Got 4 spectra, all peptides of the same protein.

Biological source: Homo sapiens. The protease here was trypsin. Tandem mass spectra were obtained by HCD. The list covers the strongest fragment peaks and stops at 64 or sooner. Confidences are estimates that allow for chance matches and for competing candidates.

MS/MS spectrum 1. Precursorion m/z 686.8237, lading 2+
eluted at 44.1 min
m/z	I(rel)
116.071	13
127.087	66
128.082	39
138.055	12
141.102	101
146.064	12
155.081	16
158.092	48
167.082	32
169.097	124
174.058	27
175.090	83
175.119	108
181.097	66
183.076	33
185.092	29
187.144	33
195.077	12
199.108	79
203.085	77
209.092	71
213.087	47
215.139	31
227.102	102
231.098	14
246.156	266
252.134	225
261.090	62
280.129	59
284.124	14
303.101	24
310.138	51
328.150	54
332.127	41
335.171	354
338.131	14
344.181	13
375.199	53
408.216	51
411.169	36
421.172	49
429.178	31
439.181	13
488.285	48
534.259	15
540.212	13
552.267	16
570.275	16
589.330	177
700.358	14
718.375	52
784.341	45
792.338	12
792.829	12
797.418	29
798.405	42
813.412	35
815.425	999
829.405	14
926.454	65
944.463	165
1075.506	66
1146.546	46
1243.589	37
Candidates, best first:
1. EPAMEPETLEAR | almost certain, 99%
What each peak is: y1 +R 175.12 | y2 +A 246.16 | y3 +E 375.20 | y4 +L 488.29 | y5 +T 589.33 | y6 +E 718.38 | y7 +P 815.43 | y7(2+) 408.22 | y8 +E 944.46 | y9 +M 1075.51 | y10 +A 1146.55 | y11 +P 1243.59 | b2 +EP 227.10 | b4 +AM 429.18 | y1-17 158.09 | y6-18 700.36 | y7-18 797.42 | y7-17 798.41 | y8-18 926.45 | b2-18 209.09 | b3-18 280.13 | b4-18 411.17 | b5-18 540.21 | a2 199.11 | PA-28 internal 141.10 | PA internal 169.10 | AM-28 internal 175.09 | TL-28 internal 187.14 | AM internal 203.09 | ET-18 internal 213.09 | TL internal 215.14 | ET internal 231.10 | ME internal 261.09 | PET-18 internal 310.14 | PET internal 328.15 | AME internal 332.13 | ETL internal 344.18 | PETLE internal 570.28

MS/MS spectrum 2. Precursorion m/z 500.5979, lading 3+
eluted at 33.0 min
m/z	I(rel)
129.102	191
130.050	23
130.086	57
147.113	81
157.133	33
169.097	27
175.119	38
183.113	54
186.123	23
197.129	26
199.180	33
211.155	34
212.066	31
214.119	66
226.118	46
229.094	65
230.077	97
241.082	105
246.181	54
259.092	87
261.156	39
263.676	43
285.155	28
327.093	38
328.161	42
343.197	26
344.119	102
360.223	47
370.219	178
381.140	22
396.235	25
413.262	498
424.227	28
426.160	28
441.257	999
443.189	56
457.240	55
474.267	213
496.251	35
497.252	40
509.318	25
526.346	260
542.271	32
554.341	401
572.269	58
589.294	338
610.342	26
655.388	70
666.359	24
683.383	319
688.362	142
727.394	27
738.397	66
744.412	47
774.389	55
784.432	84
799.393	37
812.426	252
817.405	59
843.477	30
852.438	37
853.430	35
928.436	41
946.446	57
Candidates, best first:
1. RVNAIEEVN[Deamidated]NNVK | almost certain, 98%
What each peak is: y1 +K 147.11 | y2 +V 246.18 | y3 +N 360.22 | y4 +N 474.27 | y5 +N[Deamidated] 589.29 | y6 +V 688.36 | y7 +E 817.41 | y8 +E 946.45 | b3 +RVN 370.22 | b4 +A 441.26 | b5 +I 554.34 | b6 +E 683.38 | b7 +E 812.43 | y1-18 129.10 | y1-17 130.09 | y3-17 343.20 | y4-17 457.24 | y5-17 572.27 | y7-18 799.39 | y8-18 928.44 | b4-17 424.23 | b6-17 666.36 | a4 413.26 | a5 526.35 | a6 655.39 | a7 784.43 | VN-28 internal 186.12 | VN internal 214.12 | NN internal 229.09 | N[Deamidated]N internal 230.08 | EE-18 internal 241.08 | EE internal 259.09 | VNA internal 285.16 | NNV internal 328.16 | N[Deamidated]NN internal 344.12 | VN[Deamidated]NN internal 443.19

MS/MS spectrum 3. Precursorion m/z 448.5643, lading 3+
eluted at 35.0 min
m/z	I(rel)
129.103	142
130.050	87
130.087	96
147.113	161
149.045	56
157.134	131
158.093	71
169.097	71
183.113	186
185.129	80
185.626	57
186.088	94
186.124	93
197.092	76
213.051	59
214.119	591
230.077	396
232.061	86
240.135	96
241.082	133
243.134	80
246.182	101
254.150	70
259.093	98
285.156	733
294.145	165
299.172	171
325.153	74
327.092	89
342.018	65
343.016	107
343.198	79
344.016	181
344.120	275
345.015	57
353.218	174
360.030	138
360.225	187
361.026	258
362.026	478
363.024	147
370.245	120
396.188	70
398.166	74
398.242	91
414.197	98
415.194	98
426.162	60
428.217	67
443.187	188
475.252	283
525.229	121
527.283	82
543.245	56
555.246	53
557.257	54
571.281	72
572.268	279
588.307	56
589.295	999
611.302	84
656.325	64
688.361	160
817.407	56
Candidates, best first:
1. VNAIEEVNN[Deamidated]NVK | highly likely, 95%
What each peak is: y1 +K 147.11 | y2 +V 246.18 | y3 +N 360.23 | y4 +N[Deamidated] 475.25 | y5 +N 589.30 | y6 +V 688.36 | y7 +E 817.41 | b2 +VN 214.12 | b3 +A 285.16 | b4 +I 398.24 | b5 +E 527.28 | b6 +E 656.33 | y1-18 129.10 | y1-17 130.09 | y3-17 343.20 | y5-17 572.27 | b2-17 197.09 | a2 186.12 | a4 370.25 | AI-28 internal 157.13 | NA-28 internal 158.09 | AI internal 185.13 | NA internal 186.09 | NN[Deamidated] internal 230.08 | EE-18 internal 241.08 | IE internal 243.13 | EE internal 259.09 | NAI internal 299.17 | NN[Deamidated]N internal 344.12 | NAIE internal 428.22 | VNN[Deamidated]N internal 443.19

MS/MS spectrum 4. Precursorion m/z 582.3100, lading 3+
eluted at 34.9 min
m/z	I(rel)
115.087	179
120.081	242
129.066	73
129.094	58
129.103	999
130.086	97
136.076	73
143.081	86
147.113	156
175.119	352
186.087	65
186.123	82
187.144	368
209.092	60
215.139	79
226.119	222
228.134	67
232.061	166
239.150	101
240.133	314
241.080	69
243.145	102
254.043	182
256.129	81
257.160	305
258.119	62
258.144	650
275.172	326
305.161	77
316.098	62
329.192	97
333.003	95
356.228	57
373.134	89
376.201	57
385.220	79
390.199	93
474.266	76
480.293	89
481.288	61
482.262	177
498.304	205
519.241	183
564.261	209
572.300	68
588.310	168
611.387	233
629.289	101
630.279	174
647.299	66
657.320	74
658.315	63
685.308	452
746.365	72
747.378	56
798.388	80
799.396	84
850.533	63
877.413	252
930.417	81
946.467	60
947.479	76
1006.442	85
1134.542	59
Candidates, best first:
1. AANKLIKEMVQEDQK | highly likely, 90%
What each peak is: y1 +K 147.11 | y2 +Q 275.17 | y3 +D 390.20 | y4 +E 519.24 | y5 +Q 647.30 | y6 +V 746.37 | y7 +M 877.41 | y8 +E 1006.44 | y9 +K 1134.54 | b2 +AA 143.08 | b4 +NK 385.22 | b5 +L 498.30 | b6 +I 611.39 | y1-18 129.10 | y1-17 130.09 | y2-18 257.16 | y2-17 258.14 | y5-18 629.29 | y5-17 630.28 | b5-18 480.29 | a2 115.09 | NKL internal 356.23 | QED internal 373.13

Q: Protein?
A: ADP-ribosylation factor-binding protein GGA1 (GGA1, Q9UJY5).

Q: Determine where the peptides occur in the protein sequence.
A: EPAMEPETLEAR (2-13), AANKLIKEMVQEDQK (192-206), RVNAIEEVNNNVK (214-226), VNAIEEVNNNVK (215-226).

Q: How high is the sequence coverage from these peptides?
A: Coverage: 40 of 639 residues, 6%.